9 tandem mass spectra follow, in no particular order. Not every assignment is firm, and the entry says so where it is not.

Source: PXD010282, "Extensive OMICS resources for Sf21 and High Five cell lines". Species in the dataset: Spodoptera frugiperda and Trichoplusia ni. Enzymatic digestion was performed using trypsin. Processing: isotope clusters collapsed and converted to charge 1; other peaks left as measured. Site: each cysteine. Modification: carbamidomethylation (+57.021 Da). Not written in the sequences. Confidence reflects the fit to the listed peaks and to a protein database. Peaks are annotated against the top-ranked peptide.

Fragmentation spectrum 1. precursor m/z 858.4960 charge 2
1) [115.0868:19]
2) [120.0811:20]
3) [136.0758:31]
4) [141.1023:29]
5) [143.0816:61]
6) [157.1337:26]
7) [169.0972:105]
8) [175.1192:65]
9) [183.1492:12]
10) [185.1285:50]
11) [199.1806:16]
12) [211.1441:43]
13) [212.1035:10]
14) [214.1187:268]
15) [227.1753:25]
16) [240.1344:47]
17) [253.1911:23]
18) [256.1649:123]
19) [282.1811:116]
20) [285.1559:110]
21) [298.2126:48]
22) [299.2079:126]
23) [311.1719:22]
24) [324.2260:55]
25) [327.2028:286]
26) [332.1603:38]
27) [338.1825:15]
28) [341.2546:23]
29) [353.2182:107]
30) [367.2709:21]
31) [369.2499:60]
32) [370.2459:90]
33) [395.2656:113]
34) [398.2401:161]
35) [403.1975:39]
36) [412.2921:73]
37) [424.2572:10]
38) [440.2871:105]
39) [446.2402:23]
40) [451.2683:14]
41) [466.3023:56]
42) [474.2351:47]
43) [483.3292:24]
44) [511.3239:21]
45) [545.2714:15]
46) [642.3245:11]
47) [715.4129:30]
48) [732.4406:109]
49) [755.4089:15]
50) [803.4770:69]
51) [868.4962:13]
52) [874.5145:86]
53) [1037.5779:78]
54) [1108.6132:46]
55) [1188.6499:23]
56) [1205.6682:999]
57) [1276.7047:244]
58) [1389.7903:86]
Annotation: [(175.12, "y(1) +R"), (338.18, "y(2) +Y"), (451.27, "y(3) +L"), (732.44, "y(6) +PAL"), (803.48, "y(7) +A"), (874.51, "y(8) +A"), (1037.58, "y(9) +Y"), (1108.61, "y(10) +A"), (1205.67, "y(11) +P"), (1276.70, "y(12) +A"), (1389.79, "y(13) +L"), (143.08, "b(2) +AA"), (214.12, "b(3) +A"), (327.20, "b(4) +L"), (440.29, "b(5) +L"), (511.32, "b(6) +A"), (715.41, "y(6)-17"), (1188.65, "y(11)-17"), (115.09, "a(2)"), (299.21, "a(4)"), (412.29, "a(5)"), (483.33, "a(6)"), (141.10, "int AP-28"), (157.13, "int AL-28"), (169.10, "int AP"), (185.13, "int AL"), (199.18, "int LL-28"), (227.18, "int LL"), (240.13, "int APA"), (256.16, "int AAL"), (282.18, "int LAP"), (298.21, "int ALL"), (311.17, "int AAPA"), (332.16, "int PAY"), (353.22, "int LAPA"), (369.25, "int AALL"), (395.27, "int LLAP"), (403.20, "int APAY"), (474.24, "int PAYAA"), (136.08, "Imm-Y")]
Proposed peptide: AAALLAPAYAAPALLYR (high, 99%)

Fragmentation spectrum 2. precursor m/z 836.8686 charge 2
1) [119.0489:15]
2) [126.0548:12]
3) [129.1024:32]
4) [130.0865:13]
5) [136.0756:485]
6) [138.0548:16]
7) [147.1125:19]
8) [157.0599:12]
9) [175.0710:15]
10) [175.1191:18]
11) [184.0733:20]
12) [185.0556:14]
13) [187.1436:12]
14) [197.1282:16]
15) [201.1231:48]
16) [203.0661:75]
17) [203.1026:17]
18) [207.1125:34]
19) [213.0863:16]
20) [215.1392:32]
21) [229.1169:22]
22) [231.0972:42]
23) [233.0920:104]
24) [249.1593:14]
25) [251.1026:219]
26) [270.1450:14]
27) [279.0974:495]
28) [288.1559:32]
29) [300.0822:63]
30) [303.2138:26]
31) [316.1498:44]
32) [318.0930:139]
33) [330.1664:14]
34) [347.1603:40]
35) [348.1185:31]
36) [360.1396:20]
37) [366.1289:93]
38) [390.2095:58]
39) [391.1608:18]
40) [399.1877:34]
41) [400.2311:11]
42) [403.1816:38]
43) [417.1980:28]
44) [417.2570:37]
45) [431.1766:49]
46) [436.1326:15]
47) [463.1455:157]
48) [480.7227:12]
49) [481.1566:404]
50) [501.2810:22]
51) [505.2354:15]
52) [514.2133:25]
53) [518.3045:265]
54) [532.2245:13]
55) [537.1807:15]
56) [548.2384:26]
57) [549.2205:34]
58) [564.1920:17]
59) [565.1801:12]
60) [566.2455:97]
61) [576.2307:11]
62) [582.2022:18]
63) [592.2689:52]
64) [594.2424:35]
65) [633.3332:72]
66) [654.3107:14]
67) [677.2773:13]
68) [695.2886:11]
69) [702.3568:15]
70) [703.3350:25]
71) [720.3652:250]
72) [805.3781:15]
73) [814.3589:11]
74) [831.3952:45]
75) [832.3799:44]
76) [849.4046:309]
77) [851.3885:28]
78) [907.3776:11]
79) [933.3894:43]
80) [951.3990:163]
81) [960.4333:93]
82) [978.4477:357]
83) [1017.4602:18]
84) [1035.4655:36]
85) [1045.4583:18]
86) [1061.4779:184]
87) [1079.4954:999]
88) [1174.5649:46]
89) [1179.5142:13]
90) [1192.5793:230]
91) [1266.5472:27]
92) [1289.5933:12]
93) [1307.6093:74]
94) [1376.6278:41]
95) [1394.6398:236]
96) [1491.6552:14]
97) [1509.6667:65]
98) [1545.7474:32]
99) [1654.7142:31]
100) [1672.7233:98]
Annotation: none
Proposed peptide: none found

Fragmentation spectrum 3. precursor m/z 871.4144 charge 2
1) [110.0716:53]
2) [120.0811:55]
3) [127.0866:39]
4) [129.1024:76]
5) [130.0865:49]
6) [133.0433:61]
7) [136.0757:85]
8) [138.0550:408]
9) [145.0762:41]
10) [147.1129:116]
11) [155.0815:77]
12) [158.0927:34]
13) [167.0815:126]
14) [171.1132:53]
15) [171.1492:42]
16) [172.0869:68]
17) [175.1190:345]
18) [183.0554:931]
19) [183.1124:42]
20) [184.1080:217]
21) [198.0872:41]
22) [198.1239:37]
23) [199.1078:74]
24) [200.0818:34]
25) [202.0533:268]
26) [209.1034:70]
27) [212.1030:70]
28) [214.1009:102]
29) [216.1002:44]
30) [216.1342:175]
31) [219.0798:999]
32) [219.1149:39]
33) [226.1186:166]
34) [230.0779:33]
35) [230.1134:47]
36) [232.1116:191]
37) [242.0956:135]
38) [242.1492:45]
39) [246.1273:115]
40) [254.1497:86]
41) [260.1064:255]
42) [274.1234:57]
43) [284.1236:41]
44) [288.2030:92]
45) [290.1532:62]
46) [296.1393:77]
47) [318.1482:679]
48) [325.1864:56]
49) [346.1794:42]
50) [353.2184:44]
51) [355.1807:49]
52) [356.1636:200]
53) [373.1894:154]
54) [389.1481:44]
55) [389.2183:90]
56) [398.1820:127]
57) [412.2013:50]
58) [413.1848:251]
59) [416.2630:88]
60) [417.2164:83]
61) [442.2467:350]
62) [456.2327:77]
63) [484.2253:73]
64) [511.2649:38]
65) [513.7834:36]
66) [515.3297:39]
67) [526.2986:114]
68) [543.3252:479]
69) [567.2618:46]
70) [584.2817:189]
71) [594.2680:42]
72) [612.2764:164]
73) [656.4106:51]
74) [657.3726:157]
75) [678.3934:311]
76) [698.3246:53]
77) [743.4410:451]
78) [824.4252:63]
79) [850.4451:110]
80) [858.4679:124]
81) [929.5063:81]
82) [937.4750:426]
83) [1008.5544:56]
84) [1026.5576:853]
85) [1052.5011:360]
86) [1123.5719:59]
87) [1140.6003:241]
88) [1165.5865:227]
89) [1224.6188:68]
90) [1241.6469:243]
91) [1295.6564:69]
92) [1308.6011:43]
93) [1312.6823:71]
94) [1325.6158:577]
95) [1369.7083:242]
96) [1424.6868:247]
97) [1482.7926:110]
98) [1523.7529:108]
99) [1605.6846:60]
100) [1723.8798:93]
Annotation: [(175.12, "y(1) +R"), (288.20, "y(2) +I"), (416.26, "y(3) +Q"), (515.33, "y(4) +V"), (678.39, "y(5) +Y"), (850.45, "y(7) +GD"), (937.48, "y(8) +S"), (1052.50, "y(9) +D"), (1165.59, "y(10) +L"), (1325.62, "y(11) +C"), (1424.69, "y(12) +V"), (1523.75, "y(13) +V"), (219.08, "b(2) +AM(ox)"), (318.15, "b(3) +V"), (417.22, "b(4) +V"), (158.09, "y(1)-17"), (1308.60, "y(11)-17"), (155.08, "b(2)-64"), (254.15, "b(3)-64"), (353.22, "b(4)-64"), (290.15, "a(3)"), (346.18, "int M(ox)VV"), (373.19, "int VCL"), (389.15, "int CLD"), (133.04, "Imm-C(cam)"), (136.08, "Imm-Y")]
Proposed peptide: AM(ox)VVCLDSGDYVQIR (high, 99%)

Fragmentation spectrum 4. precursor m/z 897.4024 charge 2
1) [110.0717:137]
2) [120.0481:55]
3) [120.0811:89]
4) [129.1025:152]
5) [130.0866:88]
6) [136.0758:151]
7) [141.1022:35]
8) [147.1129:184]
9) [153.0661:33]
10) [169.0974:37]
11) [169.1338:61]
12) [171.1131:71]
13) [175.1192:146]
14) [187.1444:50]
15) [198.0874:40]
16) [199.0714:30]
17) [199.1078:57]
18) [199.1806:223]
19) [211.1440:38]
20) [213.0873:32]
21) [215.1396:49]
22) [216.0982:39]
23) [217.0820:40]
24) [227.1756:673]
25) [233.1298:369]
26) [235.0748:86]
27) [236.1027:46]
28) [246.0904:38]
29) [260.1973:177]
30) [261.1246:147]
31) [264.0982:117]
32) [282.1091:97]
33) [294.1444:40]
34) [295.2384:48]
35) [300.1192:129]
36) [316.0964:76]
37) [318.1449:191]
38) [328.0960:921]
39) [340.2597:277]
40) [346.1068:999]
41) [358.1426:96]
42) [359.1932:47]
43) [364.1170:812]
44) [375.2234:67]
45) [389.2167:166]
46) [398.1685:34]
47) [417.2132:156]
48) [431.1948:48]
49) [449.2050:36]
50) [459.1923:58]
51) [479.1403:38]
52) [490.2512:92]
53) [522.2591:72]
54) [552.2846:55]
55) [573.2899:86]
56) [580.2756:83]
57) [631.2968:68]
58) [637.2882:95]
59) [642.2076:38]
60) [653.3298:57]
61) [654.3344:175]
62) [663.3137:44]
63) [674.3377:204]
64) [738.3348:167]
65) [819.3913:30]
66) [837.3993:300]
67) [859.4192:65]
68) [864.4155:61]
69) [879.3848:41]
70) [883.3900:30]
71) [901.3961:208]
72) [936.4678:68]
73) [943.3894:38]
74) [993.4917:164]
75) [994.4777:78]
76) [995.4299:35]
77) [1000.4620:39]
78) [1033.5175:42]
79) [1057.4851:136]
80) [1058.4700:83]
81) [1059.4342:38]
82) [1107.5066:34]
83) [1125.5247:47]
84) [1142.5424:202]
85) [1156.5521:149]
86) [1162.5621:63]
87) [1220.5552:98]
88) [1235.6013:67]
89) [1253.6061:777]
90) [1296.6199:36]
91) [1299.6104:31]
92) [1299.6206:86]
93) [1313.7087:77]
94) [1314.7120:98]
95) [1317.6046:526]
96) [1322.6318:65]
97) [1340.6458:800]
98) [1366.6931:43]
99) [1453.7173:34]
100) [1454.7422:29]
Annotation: [(147.11, "y(1) +K"), (260.20, "y(2) +L"), (375.22, "y(3) +D"), (490.25, "y(4) +D"), (637.29, "y(5) +M(ox)"), (738.33, "y(6) +T"), (901.40, "y(7) +Y"), (1000.46, "y(8) +V"), (1057.49, "y(9) +G"), (1220.56, "y(10) +Y"), (1317.60, "y(11) +P"), (217.08, "b(2) +ES"), (364.12, "b(3) +M(ox)"), (129.10, "y(1)-18"), (130.09, "y(1)-17"), (573.29, "y(5)-64"), (674.34, "y(6)-64"), (837.40, "y(7)-64"), (883.39, "y(7)-18"), (936.47, "y(8)-64"), (993.49, "y(9)-64"), (1156.55, "y(10)-64"), (1253.61, "y(11)-64"), (1366.69, "y(12)-64"), (199.07, "b(2)-18"), (300.12, "b(3)-64"), (346.11, "b(3)-18"), (459.19, "b(4)-18"), (318.14, "int PYG"), (417.21, "int PYGV"), (580.28, "int PYGVY"), (136.08, "Imm-Y")]
Proposed peptide: ESM(ox)LPYGVYTM(ox)DDLK (high, 99%)

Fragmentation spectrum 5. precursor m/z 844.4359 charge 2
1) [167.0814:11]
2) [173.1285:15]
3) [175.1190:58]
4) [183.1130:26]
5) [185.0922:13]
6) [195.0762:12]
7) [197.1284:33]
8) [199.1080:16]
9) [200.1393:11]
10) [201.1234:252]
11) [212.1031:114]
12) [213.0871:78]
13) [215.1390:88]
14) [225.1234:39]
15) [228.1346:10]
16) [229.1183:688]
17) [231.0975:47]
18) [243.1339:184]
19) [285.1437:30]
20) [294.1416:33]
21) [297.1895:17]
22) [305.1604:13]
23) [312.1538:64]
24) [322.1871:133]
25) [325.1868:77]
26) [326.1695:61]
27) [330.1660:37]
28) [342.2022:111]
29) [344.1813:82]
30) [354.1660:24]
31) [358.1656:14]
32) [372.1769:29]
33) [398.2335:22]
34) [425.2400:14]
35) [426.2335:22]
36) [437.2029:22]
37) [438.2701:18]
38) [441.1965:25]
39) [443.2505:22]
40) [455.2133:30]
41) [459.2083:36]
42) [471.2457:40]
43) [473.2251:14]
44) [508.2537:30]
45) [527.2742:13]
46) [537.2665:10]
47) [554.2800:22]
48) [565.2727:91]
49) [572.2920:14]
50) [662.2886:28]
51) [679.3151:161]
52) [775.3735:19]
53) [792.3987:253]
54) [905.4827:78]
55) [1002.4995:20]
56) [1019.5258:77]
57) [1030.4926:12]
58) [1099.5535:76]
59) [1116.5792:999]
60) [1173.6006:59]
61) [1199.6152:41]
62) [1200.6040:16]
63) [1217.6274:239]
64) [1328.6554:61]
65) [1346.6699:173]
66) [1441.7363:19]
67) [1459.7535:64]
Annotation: [(175.12, "y(1) +R"), (322.19, "y(2) +F"), (508.25, "y(4) +GE"), (565.27, "y(5) +G"), (679.32, "y(6) +N"), (792.40, "y(7) +L"), (905.48, "y(8) +I"), (1019.53, "y(9) +N"), (1116.58, "y(10) +P"), (1217.63, "y(11) +T"), (1346.67, "y(12) +E"), (1459.75, "y(13) +I"), (229.12, "b(2) +VE"), (342.20, "b(3) +I"), (471.25, "b(4) +E"), (572.29, "b(5) +T"), (305.16, "y(2)-17"), (662.29, "y(6)-17"), (775.37, "y(7)-17"), (1002.50, "y(9)-17"), (1099.55, "y(10)-17"), (1199.62, "y(11)-18"), (1200.60, "y(11)-17"), (1328.66, "y(12)-18"), (1441.74, "y(13)-18"), (554.28, "b(5)-18"), (201.12, "a(2)"), (443.25, "a(4)"), (199.11, "int TP"), (200.14, "int NI-28"), (212.10, "int PN"), (213.09, "int ET-18"), (215.14, "int EI-28"), (225.12, "int EI-18"), (228.13, "int NI"), (231.10, "int ET"), (243.13, "int EI"), (325.19, "int PNI"), (326.17, "int IET-18"), (344.18, "int IET"), (354.17, "int EIE-18"), (372.18, "int EIE"), (426.23, "int TPNI"), (438.27, "int PNIL"), (473.23, "int EIET")]
Proposed peptide: VEIETPNILNGGEFR (high, 99%)

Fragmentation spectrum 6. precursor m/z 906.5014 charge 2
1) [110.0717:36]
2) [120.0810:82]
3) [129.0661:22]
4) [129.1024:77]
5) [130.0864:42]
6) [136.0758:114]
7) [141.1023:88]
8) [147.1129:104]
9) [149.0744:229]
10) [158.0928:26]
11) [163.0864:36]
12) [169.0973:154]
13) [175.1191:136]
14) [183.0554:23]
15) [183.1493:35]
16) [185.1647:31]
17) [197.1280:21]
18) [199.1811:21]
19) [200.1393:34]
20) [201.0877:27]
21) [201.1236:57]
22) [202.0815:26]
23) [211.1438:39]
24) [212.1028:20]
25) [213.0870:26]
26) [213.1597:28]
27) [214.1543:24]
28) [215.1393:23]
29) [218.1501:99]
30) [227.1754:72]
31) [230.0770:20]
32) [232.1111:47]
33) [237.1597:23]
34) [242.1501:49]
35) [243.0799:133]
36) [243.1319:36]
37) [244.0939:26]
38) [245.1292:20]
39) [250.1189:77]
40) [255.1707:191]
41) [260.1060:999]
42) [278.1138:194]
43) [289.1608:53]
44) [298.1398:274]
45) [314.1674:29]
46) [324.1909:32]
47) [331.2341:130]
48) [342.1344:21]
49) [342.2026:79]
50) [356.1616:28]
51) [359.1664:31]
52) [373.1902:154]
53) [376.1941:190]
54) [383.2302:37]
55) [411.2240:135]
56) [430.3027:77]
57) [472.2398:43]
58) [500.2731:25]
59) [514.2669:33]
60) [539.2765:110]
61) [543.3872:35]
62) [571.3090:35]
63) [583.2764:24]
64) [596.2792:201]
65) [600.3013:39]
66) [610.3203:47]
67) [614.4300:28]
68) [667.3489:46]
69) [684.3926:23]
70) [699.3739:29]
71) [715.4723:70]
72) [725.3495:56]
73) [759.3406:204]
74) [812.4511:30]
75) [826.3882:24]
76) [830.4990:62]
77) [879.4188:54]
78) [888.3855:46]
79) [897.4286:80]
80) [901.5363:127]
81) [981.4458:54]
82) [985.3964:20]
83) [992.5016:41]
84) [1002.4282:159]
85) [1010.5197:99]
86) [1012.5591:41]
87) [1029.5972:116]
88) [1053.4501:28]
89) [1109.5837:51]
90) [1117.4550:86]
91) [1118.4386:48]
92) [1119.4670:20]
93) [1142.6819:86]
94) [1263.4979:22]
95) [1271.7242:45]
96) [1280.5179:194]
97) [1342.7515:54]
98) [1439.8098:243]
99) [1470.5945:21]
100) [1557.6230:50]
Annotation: [(147.11, "y(1) +K"), (218.15, "y(2) +A"), (331.23, "y(3) +L"), (430.30, "y(4) +V"), (543.39, "y(5) +L"), (614.43, "y(6) +A"), (715.47, "y(7) +T"), (830.50, "y(8) +D"), (901.54, "y(9) +A"), (1029.60, "y(10) +Q"), (1142.68, "y(11) +L"), (1271.72, "y(12) +E"), (1342.75, "y(13) +A"), (1439.81, "y(14) +P"), (260.11, "b(2) +MQ"), (373.19, "b(3) +L"), (129.10, "y(1)-18"), (130.09, "y(1)-17"), (200.14, "y(2)-18"), (201.12, "y(2)-17"), (1012.56, "y(10)-17"), (243.08, "b(2)-17"), (356.16, "b(3)-17"), (232.11, "a(2)"), (298.14, "int PAE"), (411.22, "int LPAE"), (610.32, "int PAELQA")]
Proposed peptide: MQLPAELQADTALVLAK (high, 99%)

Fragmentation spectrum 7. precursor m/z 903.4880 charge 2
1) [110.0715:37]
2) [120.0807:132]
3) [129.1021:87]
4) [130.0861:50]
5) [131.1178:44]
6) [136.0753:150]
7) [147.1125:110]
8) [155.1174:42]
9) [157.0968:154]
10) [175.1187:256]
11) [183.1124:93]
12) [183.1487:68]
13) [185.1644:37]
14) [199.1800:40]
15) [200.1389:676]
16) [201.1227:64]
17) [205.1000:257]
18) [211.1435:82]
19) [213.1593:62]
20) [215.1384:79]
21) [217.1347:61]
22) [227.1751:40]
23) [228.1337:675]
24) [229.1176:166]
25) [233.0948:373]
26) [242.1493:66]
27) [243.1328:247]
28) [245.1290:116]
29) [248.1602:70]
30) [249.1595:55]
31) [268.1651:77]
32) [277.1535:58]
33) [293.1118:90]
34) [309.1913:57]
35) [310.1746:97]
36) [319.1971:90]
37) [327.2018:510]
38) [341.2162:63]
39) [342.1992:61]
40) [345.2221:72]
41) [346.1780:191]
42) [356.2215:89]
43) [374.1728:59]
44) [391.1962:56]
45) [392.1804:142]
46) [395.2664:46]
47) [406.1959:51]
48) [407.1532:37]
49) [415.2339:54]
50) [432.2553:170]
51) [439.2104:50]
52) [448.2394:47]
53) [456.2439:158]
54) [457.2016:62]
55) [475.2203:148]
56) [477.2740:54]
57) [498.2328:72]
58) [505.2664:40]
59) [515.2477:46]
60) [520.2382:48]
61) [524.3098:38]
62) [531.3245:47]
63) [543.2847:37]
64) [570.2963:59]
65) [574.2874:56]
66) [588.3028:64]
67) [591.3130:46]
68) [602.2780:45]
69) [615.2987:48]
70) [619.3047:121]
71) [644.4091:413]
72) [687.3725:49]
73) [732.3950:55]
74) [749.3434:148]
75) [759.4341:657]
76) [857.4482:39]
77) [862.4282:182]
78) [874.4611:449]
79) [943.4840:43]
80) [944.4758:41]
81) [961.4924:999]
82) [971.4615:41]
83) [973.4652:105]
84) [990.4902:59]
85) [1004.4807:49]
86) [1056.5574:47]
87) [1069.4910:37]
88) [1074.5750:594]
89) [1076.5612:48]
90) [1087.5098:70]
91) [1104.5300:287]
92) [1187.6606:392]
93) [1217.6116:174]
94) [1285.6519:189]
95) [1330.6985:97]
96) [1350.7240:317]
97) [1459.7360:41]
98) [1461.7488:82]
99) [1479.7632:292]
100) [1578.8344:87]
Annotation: [(175.12, "y(1) +R"), (345.22, "y(3) +GL"), (432.26, "y(4) +S"), (531.32, "y(5) +V"), (644.41, "y(6) +L"), (759.43, "y(7) +D"), (228.13, "b(2) +NL"), (327.20, "b(3) +V"), (456.24, "b(4) +E"), (619.30, "b(5) +Y"), (732.40, "b(6) +L"), (943.48, "y(9)-17"), (1056.56, "y(10)-17"), (1461.75, "y(13)-17"), (309.19, "b(3)-18"), (310.17, "b(3)-17"), (602.28, "b(5)-17"), (200.14, "a(2)"), (591.31, "a(5)"), (342.20, "int LVE"), (374.17, "int VEY-18"), (392.18, "int VEY"), (406.20, "int EYL"), (505.27, "int LVEY"), (136.08, "Imm-Y")]
Proposed peptide: NLVEYLISNDLVSGLR with an M+1 precursor (fairly high, 90%)

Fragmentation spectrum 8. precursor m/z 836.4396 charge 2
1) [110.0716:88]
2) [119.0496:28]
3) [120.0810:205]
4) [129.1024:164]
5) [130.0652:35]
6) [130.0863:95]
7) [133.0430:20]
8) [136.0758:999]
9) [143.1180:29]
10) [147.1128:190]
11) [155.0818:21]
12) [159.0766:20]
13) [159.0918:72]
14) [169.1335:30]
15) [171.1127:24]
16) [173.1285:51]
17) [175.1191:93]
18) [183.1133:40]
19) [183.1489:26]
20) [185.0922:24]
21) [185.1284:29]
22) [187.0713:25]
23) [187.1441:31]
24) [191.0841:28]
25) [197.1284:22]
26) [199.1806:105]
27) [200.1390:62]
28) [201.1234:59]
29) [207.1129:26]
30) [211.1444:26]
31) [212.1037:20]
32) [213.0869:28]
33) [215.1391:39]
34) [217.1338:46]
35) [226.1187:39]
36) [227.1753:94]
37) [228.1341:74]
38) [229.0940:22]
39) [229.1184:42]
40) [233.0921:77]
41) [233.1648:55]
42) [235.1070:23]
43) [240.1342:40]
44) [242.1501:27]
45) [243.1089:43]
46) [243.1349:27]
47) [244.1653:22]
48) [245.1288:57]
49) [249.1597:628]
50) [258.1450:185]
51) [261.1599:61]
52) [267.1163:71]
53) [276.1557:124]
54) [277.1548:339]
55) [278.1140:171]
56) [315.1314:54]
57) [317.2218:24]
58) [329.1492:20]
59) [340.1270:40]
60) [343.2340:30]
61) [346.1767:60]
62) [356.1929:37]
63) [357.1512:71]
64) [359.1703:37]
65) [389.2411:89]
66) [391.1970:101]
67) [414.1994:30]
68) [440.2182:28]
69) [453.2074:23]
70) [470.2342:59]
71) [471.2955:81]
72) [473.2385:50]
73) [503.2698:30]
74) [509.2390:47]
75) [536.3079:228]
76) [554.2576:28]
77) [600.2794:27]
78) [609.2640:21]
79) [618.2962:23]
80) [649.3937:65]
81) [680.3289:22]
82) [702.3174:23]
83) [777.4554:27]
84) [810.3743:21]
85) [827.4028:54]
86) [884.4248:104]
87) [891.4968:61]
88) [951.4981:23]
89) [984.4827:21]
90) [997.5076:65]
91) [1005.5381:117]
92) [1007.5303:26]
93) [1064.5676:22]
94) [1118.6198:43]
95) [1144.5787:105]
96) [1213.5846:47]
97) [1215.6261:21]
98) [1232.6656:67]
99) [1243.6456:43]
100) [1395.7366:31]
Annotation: [(147.11, "y(1) +K"), (276.16, "y(2) +E"), (389.24, "y(3) +I"), (536.31, "y(4) +F"), (649.39, "y(5) +I"), (777.46, "y(6) +Q"), (891.50, "y(7) +N"), (1005.54, "y(8) +N"), (503.27, "y(8)(2+)"), (1118.62, "y(9) +L"), (1232.67, "y(10) +N"), (1395.74, "y(11) +Y"), (277.15, "b(2) +YL"), (440.22, "b(3) +Y"), (554.26, "b(4) +N"), (129.10, "y(1)-18"), (130.09, "y(1)-17"), (258.15, "y(2)-18"), (1215.63, "y(10)-17"), (249.16, "a(2)"), (200.14, "int NL-28"), (215.14, "int IE-28"), (228.13, "int NL"), (229.09, "int NN"), (233.16, "int IF-28"), (242.15, "int QI"), (243.11, "int NQ"), (243.13, "int IE"), (261.16, "int IF"), (278.11, "int YN"), (356.19, "int NQI"), (357.15, "int NNQ"), (391.20, "int LYN"), (470.23, "int LNNQ"), (120.08, "Imm-F"), (136.08, "Imm-Y")]
Proposed peptide: YLYNLNNQIFIEK (high, 99%)

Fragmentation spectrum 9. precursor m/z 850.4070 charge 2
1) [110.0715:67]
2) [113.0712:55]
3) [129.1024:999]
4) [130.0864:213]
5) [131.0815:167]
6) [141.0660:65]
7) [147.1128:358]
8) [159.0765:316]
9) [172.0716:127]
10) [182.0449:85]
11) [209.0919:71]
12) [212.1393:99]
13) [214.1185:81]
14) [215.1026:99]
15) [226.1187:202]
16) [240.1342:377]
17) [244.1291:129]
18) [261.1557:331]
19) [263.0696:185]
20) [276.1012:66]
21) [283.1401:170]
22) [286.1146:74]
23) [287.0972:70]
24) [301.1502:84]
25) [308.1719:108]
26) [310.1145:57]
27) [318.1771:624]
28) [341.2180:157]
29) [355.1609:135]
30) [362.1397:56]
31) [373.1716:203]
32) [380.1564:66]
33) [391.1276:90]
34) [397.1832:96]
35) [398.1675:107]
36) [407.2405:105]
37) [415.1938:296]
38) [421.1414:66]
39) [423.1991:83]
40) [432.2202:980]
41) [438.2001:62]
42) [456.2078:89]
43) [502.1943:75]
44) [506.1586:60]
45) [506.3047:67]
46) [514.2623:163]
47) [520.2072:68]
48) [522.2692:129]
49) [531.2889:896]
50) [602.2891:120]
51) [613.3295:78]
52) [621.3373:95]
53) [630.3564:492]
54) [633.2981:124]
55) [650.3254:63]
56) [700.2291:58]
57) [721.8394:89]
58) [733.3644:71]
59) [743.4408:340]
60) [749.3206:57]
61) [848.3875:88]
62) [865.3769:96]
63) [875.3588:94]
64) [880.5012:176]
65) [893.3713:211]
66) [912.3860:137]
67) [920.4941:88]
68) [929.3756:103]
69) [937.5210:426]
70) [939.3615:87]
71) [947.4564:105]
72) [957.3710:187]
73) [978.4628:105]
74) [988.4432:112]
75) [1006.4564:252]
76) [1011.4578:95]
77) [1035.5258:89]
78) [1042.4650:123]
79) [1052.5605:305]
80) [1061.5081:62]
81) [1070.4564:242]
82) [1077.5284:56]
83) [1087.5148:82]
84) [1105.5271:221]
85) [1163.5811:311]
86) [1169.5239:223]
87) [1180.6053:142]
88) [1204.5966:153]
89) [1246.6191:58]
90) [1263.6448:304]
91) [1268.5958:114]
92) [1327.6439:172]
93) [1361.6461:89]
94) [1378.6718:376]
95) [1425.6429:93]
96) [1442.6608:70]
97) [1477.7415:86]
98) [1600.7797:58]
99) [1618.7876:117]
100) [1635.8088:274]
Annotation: [(147.11, "y(1) +K"), (261.16, "y(2) +N"), (318.18, "y(3) +G"), (432.22, "y(4) +N"), (531.29, "y(5) +V"), (630.36, "y(6) +V"), (743.44, "y(7) +L"), (880.50, "y(8) +H"), (937.52, "y(9) +G"), (1180.61, "y(11) +QD"), (1327.64, "y(12) +M(ox)"), (1442.66, "y(13) +D"), (721.84, "y(13)(2+)"), (159.08, "b(2) +GT"), (373.17, "b(4) +VD"), (520.21, "b(5) +M(ox)"), (957.37, "b(9)"), (1070.46, "b(10) +L"), (1169.52, "b(11) +V"), (1268.60, "b(12) +V"), (129.10, "y(1)-18"), (130.09, "y(1)-17"), (244.13, "y(2)-17"), (301.15, "y(3)-17"), (415.19, "y(4)-17"), (514.26, "y(5)-17"), (613.33, "y(6)-17"), (920.49, "y(9)-17"), (1035.53, "y(10)-17"), (1163.58, "y(11)-17"), (1263.64, "y(12)-64"), (1378.67, "y(13)-64"), (1425.64, "y(13)-17"), (1477.74, "y(14)-64"), (141.07, "b(2)-18"), (240.13, "b(3)-18"), (355.16, "b(4)-18"), (456.21, "b(5)-64"), (502.19, "b(5)-18"), (893.37, "b(9)-64"), (939.36, "b(9)-18"), (1006.46, "b(10)-64"), (1105.53, "b(11)-64"), (1204.60, "b(12)-64"), (131.08, "a(2)"), (929.38, "a(9)"), (1042.47, "a(10)"), (172.07, "int NG"), (214.12, "int VN"), (215.10, "int VD"), (263.07, "int DM(ox)"), (276.10, "int M(ox)Q"), (286.11, "int NGN"), (308.17, "int GHL"), (310.11, "int DGH"), (362.14, "int VDM(ox)"), (391.13, "int DM(ox)Q"), (407.24, "int GHLV"), (423.20, "int DGHL"), (506.16, "int DM(ox)QD"), (110.07, "Imm-H")]
Proposed peptide: GTVDM(ox)QDGHLVVNGNK (high, 99%)